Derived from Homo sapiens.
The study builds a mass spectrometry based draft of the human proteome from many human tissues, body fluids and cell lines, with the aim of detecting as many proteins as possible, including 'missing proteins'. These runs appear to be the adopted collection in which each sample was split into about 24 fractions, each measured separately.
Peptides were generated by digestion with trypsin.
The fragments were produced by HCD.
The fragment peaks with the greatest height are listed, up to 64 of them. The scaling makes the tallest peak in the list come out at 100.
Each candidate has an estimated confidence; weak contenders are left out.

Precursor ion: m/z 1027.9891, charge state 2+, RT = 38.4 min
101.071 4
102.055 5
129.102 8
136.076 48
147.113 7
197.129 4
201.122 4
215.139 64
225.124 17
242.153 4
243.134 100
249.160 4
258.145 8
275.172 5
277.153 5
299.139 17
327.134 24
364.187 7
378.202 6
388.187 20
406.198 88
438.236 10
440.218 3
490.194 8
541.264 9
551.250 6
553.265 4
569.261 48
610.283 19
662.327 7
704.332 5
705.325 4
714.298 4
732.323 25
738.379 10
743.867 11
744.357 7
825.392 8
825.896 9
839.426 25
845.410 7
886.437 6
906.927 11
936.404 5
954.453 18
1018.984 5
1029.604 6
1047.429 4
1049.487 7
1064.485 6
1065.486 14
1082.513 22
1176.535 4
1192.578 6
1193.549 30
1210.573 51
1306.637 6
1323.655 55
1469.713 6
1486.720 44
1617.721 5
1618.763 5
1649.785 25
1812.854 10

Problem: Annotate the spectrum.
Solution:
| m/z | ion |
|---|---|
| 147.113 | y1 |
| 275.172 | y2 |
| 438.236 | y3 |
| 553.265 | y4 |
| 610.283 | y5 |
| 738.379 | y6 |
| 839.426 | y7 |
| 954.453 | y8 |
| 1082.513 | y9 |
| 1210.573 | y10 |
| 1323.655 | y11 |
| 662.327 | y11 2+ |
| 1486.720 | y12 |
| 743.867 | y12 2+ |
| 1649.785 | y13 |
| 825.392 | y13 2+ |
| 1812.854 | y14 |
| 906.927 | y14 2+ |
| 243.134 | b2 |
| 406.198 | b3 |
| 569.261 | b4 |
| 732.323 | b5 |
| 845.410 | b6 |
| 129.102 | y1-H2O |
| 258.145 | y2-NH3 |
| 1065.486 | y9-NH3 |
| 1193.549 | y10-NH3 |
| 1306.637 | y11-NH3 |
| 225.124 | b2-H2O |
| 388.187 | b3-H2O |
| 551.250 | b4-H2O |
| 102.055 | a1 |
| 215.139 | a2 |
| 378.202 | a3 |
| 541.264 | a4 |
| 704.332 | a5 |
| 1018.984 | parent-H2O 2+ |
| 249.160 | internal LY-CO |
| 277.153 | internal LY |
| 299.139 | internal YY-CO |
| 327.134 | internal YY |
| 440.218 | internal LYY |
| 490.194 | internal YYY |
| 101.071 | immonium Q |
| 136.076 | immonium Y |
| 825.896 | y13 2+ isotope |

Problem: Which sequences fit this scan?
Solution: [Acetyl]-SLYYYIQQDTKGDYQK (99%)

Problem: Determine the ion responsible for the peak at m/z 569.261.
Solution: m/z 569.261: b4, the first 4 residues (SLYY), charge 1+.

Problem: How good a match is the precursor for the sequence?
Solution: m/z (calc) = 1027.9889; error = +0.2 ppm.